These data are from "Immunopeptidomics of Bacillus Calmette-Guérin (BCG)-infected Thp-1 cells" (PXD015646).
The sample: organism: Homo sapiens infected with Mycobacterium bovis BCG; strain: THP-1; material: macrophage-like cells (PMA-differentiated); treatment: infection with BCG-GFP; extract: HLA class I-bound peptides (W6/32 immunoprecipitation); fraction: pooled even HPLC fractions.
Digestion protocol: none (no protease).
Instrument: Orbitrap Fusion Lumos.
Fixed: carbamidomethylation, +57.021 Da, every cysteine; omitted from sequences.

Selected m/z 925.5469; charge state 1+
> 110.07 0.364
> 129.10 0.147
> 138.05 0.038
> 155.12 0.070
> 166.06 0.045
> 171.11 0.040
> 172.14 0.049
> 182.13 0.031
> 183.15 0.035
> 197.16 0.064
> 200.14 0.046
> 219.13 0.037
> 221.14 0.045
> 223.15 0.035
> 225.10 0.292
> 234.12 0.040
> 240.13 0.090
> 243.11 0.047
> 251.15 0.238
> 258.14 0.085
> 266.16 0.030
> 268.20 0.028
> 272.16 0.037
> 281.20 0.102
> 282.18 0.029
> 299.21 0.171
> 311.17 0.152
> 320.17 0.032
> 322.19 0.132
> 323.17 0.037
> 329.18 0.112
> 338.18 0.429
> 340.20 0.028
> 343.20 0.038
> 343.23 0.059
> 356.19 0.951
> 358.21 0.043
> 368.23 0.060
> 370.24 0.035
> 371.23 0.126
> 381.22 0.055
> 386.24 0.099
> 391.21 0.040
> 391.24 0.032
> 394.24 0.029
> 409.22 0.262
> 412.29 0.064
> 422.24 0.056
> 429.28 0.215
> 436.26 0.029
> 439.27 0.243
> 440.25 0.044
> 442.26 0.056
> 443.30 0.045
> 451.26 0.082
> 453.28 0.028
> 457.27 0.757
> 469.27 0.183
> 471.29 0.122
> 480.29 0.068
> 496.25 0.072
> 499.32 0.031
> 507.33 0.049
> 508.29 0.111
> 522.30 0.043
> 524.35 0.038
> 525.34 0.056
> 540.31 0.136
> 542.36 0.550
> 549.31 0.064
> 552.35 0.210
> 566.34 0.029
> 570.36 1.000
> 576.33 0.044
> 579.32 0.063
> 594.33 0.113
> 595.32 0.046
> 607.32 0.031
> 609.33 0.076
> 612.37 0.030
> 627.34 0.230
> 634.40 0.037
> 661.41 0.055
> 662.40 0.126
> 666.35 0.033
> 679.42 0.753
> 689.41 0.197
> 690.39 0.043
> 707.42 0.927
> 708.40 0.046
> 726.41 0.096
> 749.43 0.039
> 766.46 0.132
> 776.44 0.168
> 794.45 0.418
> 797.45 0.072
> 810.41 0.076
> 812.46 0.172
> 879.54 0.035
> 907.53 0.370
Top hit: KAVSAIHSL, probability 0.99
Monoisotopic mass: 924.5393 Da
Protein match: Dedicator of cytokinesis protein 8 (DOCK8, Q8NF50)
Residues the ladder does not order: none
Fragment ions: b6 at 570.36; y3 at 356.19; b7 at 707.42; b5 at 457.27; a7 at 679.42; a6 at 542.36; y3-H2O at 338.18; b8 at 794.45; parent-H2O at 907.53; immonium H at 110.07; int. HS at 225.10; int. SAIH at 409.22; b5-H2O at 439.27; int. IH at 251.15; y6 at 627.34; a5 at 429.28; b6-H2O at 552.35; b7-H2O at 689.41; y4 at 469.27; b3 at 299.21; b8-H2O at 776.44; y5 at 540.31; a8 at 766.46; int. AIH at 322.19; int. VSAI at 371.23; int. AVSA at 329.18; b4 at 386.24; y7 at 726.41; int. AVS-H2O at 240.13; int. AVS at 258.14; y4-H2O at 451.26; y6-H2O at 609.33; y8 at 797.45; b4-H2O at 368.23; a2 at 172.14; b2 at 200.14; y7-H2O at 708.40; b5-NH3 at 440.25; b7-NH3 at 690.39; y5-H2O at 522.30; int. AV at 171.11; int. SAI at 272.16; y2 at 219.13; int. IH-CO at 223.15